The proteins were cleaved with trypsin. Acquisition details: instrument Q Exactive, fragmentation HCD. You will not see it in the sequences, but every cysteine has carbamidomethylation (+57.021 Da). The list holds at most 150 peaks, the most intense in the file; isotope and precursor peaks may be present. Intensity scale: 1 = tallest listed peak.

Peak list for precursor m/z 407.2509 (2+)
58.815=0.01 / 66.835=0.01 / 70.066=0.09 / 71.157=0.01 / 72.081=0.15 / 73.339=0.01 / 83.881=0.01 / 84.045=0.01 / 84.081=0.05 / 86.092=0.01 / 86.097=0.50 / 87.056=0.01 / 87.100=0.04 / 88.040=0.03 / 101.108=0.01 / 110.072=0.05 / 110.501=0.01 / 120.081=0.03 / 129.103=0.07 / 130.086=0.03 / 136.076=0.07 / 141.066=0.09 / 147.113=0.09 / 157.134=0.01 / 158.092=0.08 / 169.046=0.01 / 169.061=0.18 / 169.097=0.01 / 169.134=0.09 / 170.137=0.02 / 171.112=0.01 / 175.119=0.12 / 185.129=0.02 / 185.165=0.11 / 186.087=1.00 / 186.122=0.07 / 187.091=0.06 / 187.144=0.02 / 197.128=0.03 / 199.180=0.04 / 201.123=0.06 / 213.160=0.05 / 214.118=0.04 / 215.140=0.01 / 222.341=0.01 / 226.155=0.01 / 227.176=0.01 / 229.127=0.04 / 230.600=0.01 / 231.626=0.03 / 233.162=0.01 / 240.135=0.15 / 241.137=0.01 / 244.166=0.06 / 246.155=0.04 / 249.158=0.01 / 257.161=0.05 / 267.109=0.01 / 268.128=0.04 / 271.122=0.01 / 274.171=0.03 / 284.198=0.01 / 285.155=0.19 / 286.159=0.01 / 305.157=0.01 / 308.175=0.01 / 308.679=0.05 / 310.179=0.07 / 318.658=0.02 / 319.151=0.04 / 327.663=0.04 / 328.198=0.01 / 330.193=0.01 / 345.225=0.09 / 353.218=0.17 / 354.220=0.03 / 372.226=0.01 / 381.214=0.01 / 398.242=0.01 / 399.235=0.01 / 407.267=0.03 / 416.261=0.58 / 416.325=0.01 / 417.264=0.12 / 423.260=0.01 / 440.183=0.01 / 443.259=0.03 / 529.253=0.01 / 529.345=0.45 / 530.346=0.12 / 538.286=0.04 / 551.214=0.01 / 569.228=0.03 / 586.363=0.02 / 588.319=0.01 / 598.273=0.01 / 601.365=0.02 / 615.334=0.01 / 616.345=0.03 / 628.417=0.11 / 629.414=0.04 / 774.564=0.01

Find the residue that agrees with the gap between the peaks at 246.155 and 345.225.
The spacing of 99.070 matches valine (V), whose residue mass is 99.068.

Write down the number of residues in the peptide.
8 residues.

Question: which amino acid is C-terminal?
Arginine, written R.

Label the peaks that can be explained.
mz,ion
175.119,y(1)
246.155,y(2)
345.225,y(3)
416.261,y(4)
529.345,y(5)
628.417,y(6)
186.087,b(2)
285.155,b(3)
398.242,b(4)
229.127,y(2)-NH3
328.198,y(3)-NH3
399.235,y(4)-NH3
169.061,b(2)-NH3
268.128,b(3)-NH3
381.214,b(4)-NH3
158.092,a(2)
257.161,a(3)
157.134,int(IA-CO)
171.112,int(AV)
185.129,int(IA)
185.165,int(VI-CO)
186.122,int(NV-CO)
213.160,int(VI)
214.118,int(NV)
284.198,int(VIA)
72.081,Imm-V
86.097,Imm-L/I
87.056,Imm-N
87.100,Imm-L/I M+1
187.091,b(2) M+1
286.159,b(3) M+1
417.264,y(4) M+1
530.346,y(5) M+1
629.414,y(6) M+1

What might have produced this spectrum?
ANVIAVAR
ID confidence: 0.99
Also possible: n/a